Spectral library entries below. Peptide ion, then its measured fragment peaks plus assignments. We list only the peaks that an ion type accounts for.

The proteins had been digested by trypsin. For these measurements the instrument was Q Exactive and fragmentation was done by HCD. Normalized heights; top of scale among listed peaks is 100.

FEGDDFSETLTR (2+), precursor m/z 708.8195
mz 102.0555 i 4 id imm E
mz 120.0811 i 100 id imm F
mz 158.0923 i 2 id y1-NH3
mz 159.0766 i 4 id internal-EG-CO
mz 173.0561 i 3 id internal-GD
mz 175.1192 i 16 id y1
mz 187.0715 i 8 id internal-EG
mz 187.1444 i 2 id internal-TL-CO
mz 207.1132 i 2 id internal-FS-CO
mz 215.1392 i 2 id internal-TL
mz 217.0974 i 21 id internal-FS-H2O
mz 235.1079 i 32 id internal-FS
mz 259.1402 i 4 id y2-NH3
mz 263.1028 i 28 id internal-DF
mz 276.1670 i 6 id y2
mz 284.0877 i 4 id internal-EGD-H2O
mz 300.1192 i 2 id internal-SET-H2O
mz 302.0984 i 12 id internal-EGD
mz 318.1304 i 2 id internal-SET
mz 389.2511 i 5 id y3
mz 417.1261 i 4 id internal-EGDD
mz 421.1723 i 2 id a4
mz 449.1674 i 2 id b4
mz 490.2987 i 16 id y4
mz 546.1830 i 2 id b5-H2O
mz 564.1956 i 2 id b5
mz 619.3416 i 9 id y5
mz 688.3632 i 2 id y6-H2O
mz 706.3738 i 35 id y6
mz 853.4425 i 34 id y7
mz 950.4528 i 2 id y8-H2O
mz 951.4470 i 3 id y8-NH3
mz 968.4678 i 39 id y8
mz 1251.5470 i 2 id y11-H2O
mz 1269.5615 i 10 id y11
Certainty: 0.99